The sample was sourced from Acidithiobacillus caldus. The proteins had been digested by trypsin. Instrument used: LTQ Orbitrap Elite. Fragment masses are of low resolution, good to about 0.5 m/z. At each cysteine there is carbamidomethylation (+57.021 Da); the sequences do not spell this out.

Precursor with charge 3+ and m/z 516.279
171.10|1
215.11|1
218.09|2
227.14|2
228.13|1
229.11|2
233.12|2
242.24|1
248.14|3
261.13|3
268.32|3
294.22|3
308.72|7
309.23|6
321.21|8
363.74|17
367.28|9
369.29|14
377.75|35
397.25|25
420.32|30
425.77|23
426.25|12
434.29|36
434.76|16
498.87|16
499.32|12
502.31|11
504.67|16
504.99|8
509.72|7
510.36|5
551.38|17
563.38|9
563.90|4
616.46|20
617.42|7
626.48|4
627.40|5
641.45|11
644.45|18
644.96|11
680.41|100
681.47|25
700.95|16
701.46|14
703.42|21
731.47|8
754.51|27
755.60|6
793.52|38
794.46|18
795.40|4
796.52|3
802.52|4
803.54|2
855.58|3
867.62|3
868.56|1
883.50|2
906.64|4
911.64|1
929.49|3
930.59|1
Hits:
  QRLDQLLEEQFK (prob. 99%)
Calculated mass: 1545.8151 Da; Intensity explained: 54%; Backbone bonds with an ion: 6 of 11; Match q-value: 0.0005; Protein: Large ribosomal subunit protein uL29 (rpmC, A0A1E7YTS4); Measured neutral mass: 1545.815 Da
Fragment matches: 294.22 -> y2 +FK, 551.38 -> y4 +EQ, 680.41 -> y5 +E, 793.52 -> y6 +L, 397.25 -> y6(2+), 906.64 -> y7 +L, 641.45 -> b5, 321.21 -> b5(2+), 754.51 -> b6 +L, 377.75 -> b6(2+), 867.62 -> b7 +L, 434.29 -> b7(2+), 498.87 -> b8(2+) +E, 563.38 -> b9(2+) +E, 627.40 -> b10(2+) +Q, 268.32 -> b2-17, 700.95 -> b11(2+) or y11-18(2+), 681.47 -> y5+i, 755.60 -> b6+i, 794.46 -> y6+i, 868.56 -> b7+i